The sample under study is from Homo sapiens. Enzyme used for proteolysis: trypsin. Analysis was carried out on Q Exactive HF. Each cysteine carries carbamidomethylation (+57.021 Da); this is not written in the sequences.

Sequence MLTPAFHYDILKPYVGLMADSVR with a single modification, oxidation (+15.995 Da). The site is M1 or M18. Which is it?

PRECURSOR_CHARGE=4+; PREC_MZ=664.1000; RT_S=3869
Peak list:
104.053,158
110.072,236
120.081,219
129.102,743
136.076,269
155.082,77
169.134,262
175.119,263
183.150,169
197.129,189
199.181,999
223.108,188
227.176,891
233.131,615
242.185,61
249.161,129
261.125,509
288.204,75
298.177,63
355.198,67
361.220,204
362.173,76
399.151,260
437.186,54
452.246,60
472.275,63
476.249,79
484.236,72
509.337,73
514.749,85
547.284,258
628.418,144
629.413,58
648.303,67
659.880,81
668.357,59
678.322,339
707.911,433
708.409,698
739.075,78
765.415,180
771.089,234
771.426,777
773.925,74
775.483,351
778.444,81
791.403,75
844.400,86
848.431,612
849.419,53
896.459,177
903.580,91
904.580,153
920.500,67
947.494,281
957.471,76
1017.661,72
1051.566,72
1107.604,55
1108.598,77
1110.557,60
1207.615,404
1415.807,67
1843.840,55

The modification sits at M1, so the peptide is M[Oxidation]LTPAFHYDILKPYVGLMADSVR. M1 fits b2+ at 261.125, y8+ at 848.431 and y11+ at 1207.615; the alternative, M18, fails to.

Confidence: probable, 90%
Annotated peaks:
104.053,imm M
110.072,imm H
120.081,imm F
136.076,imm Y
175.119,y1+
197.129,b2-CH4SO+
233.131,a2+
261.125,b2+
298.177,b3-CH4SO+
361.220,y3+
362.173,b3+
476.249,y4+
547.284,y5+
668.357,y12++
678.322,y6+
791.403,y7+
848.431,y8+
920.500,y16++
947.494,y9+
1110.557,y10+
1207.615,y11+